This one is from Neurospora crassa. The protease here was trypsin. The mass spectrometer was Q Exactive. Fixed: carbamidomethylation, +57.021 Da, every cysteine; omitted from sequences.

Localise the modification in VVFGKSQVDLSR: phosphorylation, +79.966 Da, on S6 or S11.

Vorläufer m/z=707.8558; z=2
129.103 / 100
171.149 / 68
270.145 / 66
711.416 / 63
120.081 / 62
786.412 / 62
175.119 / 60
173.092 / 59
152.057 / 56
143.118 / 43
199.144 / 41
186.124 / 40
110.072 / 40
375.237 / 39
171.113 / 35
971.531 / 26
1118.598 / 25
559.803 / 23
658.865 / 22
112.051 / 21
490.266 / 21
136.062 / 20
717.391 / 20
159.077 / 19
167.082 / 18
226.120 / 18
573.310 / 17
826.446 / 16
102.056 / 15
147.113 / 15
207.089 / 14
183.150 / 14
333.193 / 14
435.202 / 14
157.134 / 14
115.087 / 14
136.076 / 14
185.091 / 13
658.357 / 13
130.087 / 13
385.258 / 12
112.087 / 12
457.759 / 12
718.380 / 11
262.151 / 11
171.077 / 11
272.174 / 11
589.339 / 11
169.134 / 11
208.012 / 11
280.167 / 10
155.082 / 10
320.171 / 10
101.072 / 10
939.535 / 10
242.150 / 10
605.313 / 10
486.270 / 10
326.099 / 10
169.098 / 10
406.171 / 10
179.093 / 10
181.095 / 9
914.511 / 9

With the modification at S6, the peptide reads VVFGKS(ph)QVDLSR. What is seen for y3+ at 375.237, y4+ at 490.266 and y6+ at 717.391 fits S6 and does not fit S11.

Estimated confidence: 99%
Marked peaks: 101.07 (Imm-Q) | 112.09 (Imm-R-NH3) | 120.08 (Imm-F) | 171.15 (a2+) | 175.12 (y1+) | 199.14 (b2+) | 262.15 (y2+) | 333.19 (internal-FGK) | 375.24 (y3+) | 457.76 (y8-H3PO4++) | 486.27 (y9-H3PO4++) | 490.27 (y4+) | 559.80 (y10-H3PO4++) | 589.34 (y5+) | 658.87 (precursor-H3PO4++) | 717.39 (y6+) | 786.41 (y7-H3PO4+) | 914.51 (y8-H3PO4+) | 971.53 (y9-H3PO4+) | 1118.60 (y10-H3PO4+)